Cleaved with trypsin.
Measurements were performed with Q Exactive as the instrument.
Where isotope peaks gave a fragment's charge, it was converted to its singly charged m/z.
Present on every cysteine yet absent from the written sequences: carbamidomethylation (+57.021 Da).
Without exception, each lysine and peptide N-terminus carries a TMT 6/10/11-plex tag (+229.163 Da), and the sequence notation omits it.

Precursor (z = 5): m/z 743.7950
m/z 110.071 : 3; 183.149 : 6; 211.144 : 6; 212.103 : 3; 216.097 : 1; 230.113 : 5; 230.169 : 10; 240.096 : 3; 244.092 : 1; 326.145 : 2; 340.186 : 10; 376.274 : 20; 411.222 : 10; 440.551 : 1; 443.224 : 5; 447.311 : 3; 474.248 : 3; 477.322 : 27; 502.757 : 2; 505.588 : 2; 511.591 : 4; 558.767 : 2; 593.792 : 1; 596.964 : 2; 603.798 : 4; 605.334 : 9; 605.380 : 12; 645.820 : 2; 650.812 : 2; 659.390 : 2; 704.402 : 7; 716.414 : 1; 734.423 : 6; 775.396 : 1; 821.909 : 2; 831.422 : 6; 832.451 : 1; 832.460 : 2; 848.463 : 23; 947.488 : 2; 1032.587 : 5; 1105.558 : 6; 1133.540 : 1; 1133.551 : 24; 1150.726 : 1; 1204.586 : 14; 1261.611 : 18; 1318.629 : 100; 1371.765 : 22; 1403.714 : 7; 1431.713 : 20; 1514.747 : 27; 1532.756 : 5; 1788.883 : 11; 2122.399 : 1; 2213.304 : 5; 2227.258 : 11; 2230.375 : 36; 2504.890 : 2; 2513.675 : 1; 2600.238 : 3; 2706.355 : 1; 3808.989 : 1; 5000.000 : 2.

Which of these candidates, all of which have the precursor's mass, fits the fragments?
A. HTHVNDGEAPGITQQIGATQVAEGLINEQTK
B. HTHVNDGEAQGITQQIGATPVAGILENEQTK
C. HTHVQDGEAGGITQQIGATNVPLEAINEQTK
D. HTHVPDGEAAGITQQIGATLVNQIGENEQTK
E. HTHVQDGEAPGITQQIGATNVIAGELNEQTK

C, namely HTHVQDGEAGGITQQIGATNVPLEAINEQTK.

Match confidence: 99%
Assignments: 110.07 -> H immonium; 183.15 -> int PL-CO; 211.14 -> int PL; 212.10 -> int TQ-H2O; 216.10 -> int TN; 230.11 -> int TQ; 230.17 -> cleaved tag; 244.09 -> int QD; 340.19 -> int PLE; 376.27 -> y1; 411.22 -> int PLEA; 474.25 -> b6^2; 477.32 -> y2; 502.76 -> b7^2; 511.59 -> b13^3; 558.77 -> b8-NH3^2; 593.79 -> b9-H2O^2; 596.96 -> b15^3; 605.33 -> b3; 605.38 -> y3; 650.81 -> b11-H2O^2; 704.40 -> b4; 716.41 -> y4-H2O; 734.42 -> y4; 821.91 -> b14-H2O^2; 832.46 -> b5; 848.46 -> y5; 947.49 -> b6; 1032.59 -> y7; 1105.56 -> a8; 1133.55 -> b8; 1204.59 -> b9; 1261.61 -> b10; 1318.63 -> b11; 1371.77 -> y10; 1403.71 -> a12; 1431.71 -> b12; 1514.75 -> b13-H2O; 1532.76 -> b13; 1788.88 -> b15